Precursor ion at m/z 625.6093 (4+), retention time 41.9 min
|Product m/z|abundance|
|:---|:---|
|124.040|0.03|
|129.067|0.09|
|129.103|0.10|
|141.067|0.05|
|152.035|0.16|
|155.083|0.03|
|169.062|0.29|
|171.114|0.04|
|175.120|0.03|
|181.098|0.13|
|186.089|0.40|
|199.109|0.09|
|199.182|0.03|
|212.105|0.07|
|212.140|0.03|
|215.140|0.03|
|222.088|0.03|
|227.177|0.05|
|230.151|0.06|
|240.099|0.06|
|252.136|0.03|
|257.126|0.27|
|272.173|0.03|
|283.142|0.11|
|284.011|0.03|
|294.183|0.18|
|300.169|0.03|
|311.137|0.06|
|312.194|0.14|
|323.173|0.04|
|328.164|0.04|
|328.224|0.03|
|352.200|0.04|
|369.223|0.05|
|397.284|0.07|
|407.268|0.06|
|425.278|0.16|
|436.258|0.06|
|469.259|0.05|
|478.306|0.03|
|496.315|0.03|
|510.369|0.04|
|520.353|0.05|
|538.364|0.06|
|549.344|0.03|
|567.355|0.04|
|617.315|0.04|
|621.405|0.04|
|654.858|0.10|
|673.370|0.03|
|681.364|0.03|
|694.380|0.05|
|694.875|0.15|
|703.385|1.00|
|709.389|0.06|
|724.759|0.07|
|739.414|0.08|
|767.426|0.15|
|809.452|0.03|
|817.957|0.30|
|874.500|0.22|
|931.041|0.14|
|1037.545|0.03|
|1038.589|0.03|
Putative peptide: GQAAPTILLTKPPGATSRPTTAPPR
How sure: 99%
Mods: none
Formula: C110H187N33O33
Calculated monoisotopic mass: 2498.3969 Da
Share of listed intensity explained: 79%
Cleavages seen: 13 of 24
Protein match: Transmembrane protein 108 (TMEM108, Q6UXF1)
Protein positions: 135-159
Organism: Homo sapiens
Neutral mass: 2498.408 Da
Marked peaks: y1 +R = 175.120; y2 +P = 272.173; y3 +P = 369.223; y7 = 739.414; y13++ = 654.858; y14++ +P = 703.385; y14+++ = 469.259; y15++ +K = 767.426; y16++ +T = 817.957; y17++ +L = 874.500; y18++ +L = 931.041; y21+++ +PTI = 724.759; b2 +GQ = 186.089; b3 +A = 257.126; b4 +A = 328.164; y3-NH3 = 352.200; y14-H2O++ = 694.380; y14-NH3++ = 694.875; b2-NH3 = 169.062; b3-NH3 = 240.099; b4-NH3 = 311.137; a4 = 300.169; GA internal = 129.067; PG internal = 155.083; PT-CO internal = 171.114; PT-H2O internal = 181.098; PT internal = 199.109; IL-CO internal = 199.182; TK-H2O internal = 212.140; TI internal = 215.140; IL internal = 227.177; TK internal = 230.151; PPG internal = 252.136; PTI-H2O internal = 294.183; PTI internal = 312.194; PPGA internal = 323.173; TIL internal = 328.224; PTIL internal = 425.278; PTILL internal = 538.364

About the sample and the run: The sample was taken from Homo sapiens. Digestion protease: trypsin. Fragmentation type: HCD.